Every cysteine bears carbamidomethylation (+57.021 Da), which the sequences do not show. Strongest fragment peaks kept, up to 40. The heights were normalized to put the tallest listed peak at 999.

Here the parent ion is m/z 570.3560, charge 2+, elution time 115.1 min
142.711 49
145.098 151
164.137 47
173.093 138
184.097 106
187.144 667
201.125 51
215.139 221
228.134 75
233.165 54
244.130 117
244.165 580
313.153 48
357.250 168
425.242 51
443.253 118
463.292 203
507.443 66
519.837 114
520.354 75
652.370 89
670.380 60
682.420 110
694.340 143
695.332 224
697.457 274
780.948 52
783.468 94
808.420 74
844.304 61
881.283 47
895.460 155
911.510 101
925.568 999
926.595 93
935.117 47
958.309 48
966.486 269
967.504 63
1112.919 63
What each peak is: 187.144 is a2, 215.139 is b2, 228.134 is int NL, 244.165 is y2, 357.250 is y3, 425.242 is b3-18, 443.253 is b3, 463.292 is y7^2+, 519.837 is y8^2+, 652.370 is b5-18, 670.380 is b5, 697.457 is y6, 783.468 is b6, 925.568 is y7
Possible sequences:
1. TIK(succ)NLLLPK	0.99
Error: +1.1 ppm
Explained intensity: 60%
Bond coverage: 6 of 8
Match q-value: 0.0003
Source protein: Succinate--CoA ligase [ADP-forming] subunit alpha, mitochondrial (LSC1, P53598)
Residues: 27-35
Protein's organism: Saccharomyces cerevisiae
Observed mass: 1138.697 Da

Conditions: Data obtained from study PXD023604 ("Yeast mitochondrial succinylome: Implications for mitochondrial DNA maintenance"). The origin of the sample is Saccharomyces cerevisiae. Recorded for this sample: material: mitochondria (mitoplasts); genotype: wild type; extract: anti-succinyllysine enrichment. For digestion, trypsin was used. Note that the data were acquired on LTQ Orbitrap Elite with HCD fragmentation.